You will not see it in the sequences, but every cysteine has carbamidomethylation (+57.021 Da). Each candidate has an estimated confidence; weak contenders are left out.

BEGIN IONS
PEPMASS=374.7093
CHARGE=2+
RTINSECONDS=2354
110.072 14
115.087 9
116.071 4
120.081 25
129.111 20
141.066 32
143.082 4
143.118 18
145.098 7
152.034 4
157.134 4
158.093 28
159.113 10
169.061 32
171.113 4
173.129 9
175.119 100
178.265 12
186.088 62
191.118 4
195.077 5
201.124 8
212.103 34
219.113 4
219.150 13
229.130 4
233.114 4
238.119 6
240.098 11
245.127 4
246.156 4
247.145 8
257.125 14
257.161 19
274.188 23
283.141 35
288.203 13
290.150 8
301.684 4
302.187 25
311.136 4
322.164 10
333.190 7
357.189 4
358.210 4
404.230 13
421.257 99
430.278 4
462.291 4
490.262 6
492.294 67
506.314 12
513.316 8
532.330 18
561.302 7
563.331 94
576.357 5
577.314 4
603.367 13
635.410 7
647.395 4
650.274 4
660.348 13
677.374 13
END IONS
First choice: ANAAFVR - 0.99
PTMs: none; Chemical formula: C33H53N11O9; Monoisotopic mass: 747.4028 Da; Precursor error: +1.7 ppm; Intensity explained: 63%; Backbone bonds with an ion: 6 of 6; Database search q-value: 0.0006; Protein: Probable DNA glycosylase protein (RHE_CH00556, Q2KCR2); Protein's organism: Rhizobium etli; Neutral mass: 747.404 Da; Stretches of unproven order: none
Assignments:
175.119 → y1
274.188 → y2
421.257 → y3
492.294 → y4
563.331 → y5
677.374 → y6
186.088 → b2
257.125 → b3
257.161 → y2-NH3
404.230 → y3-NH3
660.348 → y6-NH3
169.061 → b2-NH3
240.098 → b3-NH3
311.136 → b4-NH3
158.093 → a2
229.130 → a3
115.087 → int. AA-CO
143.082 → int. AA
191.118 → int. AF-CO
219.113 → int. AF
219.150 → int. FV-CO
247.145 → int. FV
290.150 → int. AAF
120.081 → imm. F

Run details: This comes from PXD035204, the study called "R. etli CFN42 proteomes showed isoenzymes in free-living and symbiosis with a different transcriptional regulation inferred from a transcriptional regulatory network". Organism(s): Rhizobium etli CFN 42. The sample: strain: CFN42; material: free-living cells; setting: free-living culture; time: 6 h growth; medium: minimal medium with ammonium chloride and succinate. The digesting enzyme was trypsin. Spectra were recorded on LTQ using HCD fragmentation.